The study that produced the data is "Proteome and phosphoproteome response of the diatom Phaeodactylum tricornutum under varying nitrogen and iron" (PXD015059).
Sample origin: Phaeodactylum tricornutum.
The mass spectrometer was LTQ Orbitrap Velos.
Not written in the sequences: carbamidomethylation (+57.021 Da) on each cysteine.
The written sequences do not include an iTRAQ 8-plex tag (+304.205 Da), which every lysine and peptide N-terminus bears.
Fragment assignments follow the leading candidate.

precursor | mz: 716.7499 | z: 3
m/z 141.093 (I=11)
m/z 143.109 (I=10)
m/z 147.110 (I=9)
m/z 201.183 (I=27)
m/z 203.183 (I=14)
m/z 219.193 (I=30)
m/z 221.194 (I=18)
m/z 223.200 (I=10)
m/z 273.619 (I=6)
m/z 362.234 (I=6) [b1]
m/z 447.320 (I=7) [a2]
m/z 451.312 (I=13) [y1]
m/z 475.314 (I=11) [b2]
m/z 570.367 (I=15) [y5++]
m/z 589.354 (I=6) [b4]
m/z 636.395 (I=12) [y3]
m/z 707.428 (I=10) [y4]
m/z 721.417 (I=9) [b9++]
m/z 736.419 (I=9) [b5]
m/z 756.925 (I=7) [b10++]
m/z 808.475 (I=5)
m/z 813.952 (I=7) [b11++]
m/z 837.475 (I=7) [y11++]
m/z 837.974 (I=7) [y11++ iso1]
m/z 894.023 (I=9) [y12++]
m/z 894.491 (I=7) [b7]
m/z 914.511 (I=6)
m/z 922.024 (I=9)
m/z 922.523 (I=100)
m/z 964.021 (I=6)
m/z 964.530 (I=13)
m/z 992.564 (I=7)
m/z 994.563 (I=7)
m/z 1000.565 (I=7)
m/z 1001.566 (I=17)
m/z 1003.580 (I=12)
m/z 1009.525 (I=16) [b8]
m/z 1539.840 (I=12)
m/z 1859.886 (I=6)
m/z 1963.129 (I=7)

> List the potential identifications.
- GLGGFASDKANAK: 0.99

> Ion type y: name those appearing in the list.
y1, y3, y4, y5, y11 and y12.

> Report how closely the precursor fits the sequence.
Computed m/z 716.7562, giving -8.7 ppm error.

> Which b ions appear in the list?
b1, b2, b4, b5, b7, b8, b9, b10 and b11.

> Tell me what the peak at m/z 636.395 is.
m/z 636.395 is assigned as y3, that is, the last 3 residues (NAK), charge 1+.